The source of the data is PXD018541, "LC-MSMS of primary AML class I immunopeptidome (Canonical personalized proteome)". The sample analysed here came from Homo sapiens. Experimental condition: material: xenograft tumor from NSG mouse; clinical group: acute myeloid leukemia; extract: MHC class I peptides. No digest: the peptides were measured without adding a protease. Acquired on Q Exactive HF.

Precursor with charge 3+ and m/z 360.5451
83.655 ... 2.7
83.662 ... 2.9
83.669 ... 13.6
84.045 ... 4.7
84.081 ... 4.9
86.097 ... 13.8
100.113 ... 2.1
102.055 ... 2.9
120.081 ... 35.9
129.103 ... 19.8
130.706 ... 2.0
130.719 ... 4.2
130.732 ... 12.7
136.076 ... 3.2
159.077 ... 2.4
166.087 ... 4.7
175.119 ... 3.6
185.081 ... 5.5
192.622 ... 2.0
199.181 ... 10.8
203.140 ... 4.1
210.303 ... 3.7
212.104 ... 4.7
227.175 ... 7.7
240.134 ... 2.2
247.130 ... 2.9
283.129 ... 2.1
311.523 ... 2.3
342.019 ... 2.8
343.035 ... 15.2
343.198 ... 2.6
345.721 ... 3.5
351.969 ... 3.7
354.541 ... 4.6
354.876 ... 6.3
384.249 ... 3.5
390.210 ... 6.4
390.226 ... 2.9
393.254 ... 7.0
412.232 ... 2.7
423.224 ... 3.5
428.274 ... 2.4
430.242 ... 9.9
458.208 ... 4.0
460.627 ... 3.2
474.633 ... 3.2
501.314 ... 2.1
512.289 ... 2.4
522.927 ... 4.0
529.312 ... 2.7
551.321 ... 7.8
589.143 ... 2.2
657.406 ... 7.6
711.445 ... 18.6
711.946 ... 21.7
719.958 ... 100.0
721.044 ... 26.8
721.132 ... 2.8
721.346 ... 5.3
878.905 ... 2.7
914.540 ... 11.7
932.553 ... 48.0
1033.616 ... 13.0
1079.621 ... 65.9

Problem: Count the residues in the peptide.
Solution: Peptide length = 9 residues.

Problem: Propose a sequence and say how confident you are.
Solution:
* TRATVKKEF 0.99

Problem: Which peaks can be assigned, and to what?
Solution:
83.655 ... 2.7 n/a
83.662 ... 2.9 n/a
83.669 ... 13.6 n/a
84.045 ... 4.7 immonium E-H2O
84.081 ... 4.9 immonium K-NH3
86.097 ... 13.8 n/a
100.113 ... 2.1 n/a
102.055 ... 2.9 immonium E
120.081 ... 35.9 immonium F
129.103 ... 19.8 n/a
130.706 ... 2.0 n/a
130.719 ... 4.2 n/a
130.732 ... 12.7 n/a
136.076 ... 3.2 n/a
159.077 ... 2.4 n/a
166.087 ... 4.7 y_1+
175.119 ... 3.6 n/a
185.081 ... 5.5 n/a
192.622 ... 2.0 n/a
199.181 ... 10.8 n/a
203.140 ... 4.1 n/a
210.303 ... 3.7 n/a
212.104 ... 4.7 n/a
227.175 ... 7.7 n/a
240.134 ... 2.2 n/a
247.130 ... 2.9 n/a
283.129 ... 2.1 n/a
311.523 ... 2.3 n/a
342.019 ... 2.8 n/a
343.035 ... 15.2 n/a
343.198 ... 2.6 n/a
345.721 ... 3.5 n/a
351.969 ... 3.7 n/a
354.541 ... 4.6 precursor-H2O+++
354.876 ... 6.3 n/a
384.249 ... 3.5 b_7-H2O++
390.210 ... 6.4 n/a
390.226 ... 2.9 n/a
393.254 ... 7.0 b_7++
412.232 ... 2.7 b_4-H2O+
423.224 ... 3.5 y_3+
428.274 ... 2.4 n/a
430.242 ... 9.9 b_4+
458.208 ... 4.0 n/a
460.627 ... 3.2 n/a
474.633 ... 3.2 n/a
501.314 ... 2.1 a_5+
512.289 ... 2.4 b_5-NH3+
522.927 ... 4.0 n/a
529.312 ... 2.7 b_5+
551.321 ... 7.8 y_4+
589.143 ... 2.2 n/a
657.406 ... 7.6 b_6+
711.445 ... 18.6 n/a
711.946 ... 21.7 n/a
719.958 ... 100.0 n/a
721.044 ... 26.8 n/a
721.132 ... 2.8 n/a
721.346 ... 5.3 n/a
878.905 ... 2.7 n/a
914.540 ... 11.7 b_8+
932.553 ... 48.0 n/a
1033.616 ... 13.0 n/a
1079.621 ... 65.9 precursor+